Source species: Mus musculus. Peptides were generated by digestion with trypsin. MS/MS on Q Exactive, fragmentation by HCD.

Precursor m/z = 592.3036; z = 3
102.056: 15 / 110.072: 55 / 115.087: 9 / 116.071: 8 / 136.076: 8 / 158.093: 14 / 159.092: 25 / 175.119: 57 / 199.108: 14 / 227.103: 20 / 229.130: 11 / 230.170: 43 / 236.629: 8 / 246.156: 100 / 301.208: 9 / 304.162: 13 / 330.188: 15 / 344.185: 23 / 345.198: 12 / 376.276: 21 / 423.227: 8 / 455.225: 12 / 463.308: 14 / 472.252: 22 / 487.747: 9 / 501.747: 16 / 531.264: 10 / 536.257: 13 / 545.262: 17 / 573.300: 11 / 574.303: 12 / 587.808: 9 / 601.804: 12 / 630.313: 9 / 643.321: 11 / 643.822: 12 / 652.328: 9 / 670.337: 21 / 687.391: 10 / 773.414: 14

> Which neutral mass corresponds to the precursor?
Neutral mass: 1773.889 Da; formula: (m/z − 1.00728) × 3.

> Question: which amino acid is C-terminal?
Arginine [R].

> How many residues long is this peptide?
It contains 13 residues.

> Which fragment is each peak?
y_2 = 246.156 | y_1 = 175.119 | cleaved tag = 230.170 | immonium W = 159.092 | b_4^2+ = 344.185 | y_4 = 472.252 | b_4-NH3 = 670.337 | internal-PE = 227.103 | b_7^2+ = 545.262 | b_6^2+ = 501.747 | immonium E = 102.056 | internal-TP = 199.108 | y_7 = 773.414 | y_1-NH3 = 158.093 | b_7-H2O^2+ = 536.257 | b_1 = 345.198 | b_8^2+ = 601.804 | y_4-NH3 = 455.225 | b_9-H2O^2+ 13C = 643.822 | b_9-H2O^2+ = 643.321 | y_2-NH3 = 229.130 | y_5 = 573.300 | b_9^2+ = 652.328 | y_4^2+ = 236.629

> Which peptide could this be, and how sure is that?
(+229.16)-DRGEWESLTPEAR, 0.99

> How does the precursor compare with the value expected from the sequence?
The deviation from the calculated m/z of 592.3022 is +2.3 ppm.

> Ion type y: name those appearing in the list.
y1, y2, y4, y5 and y7.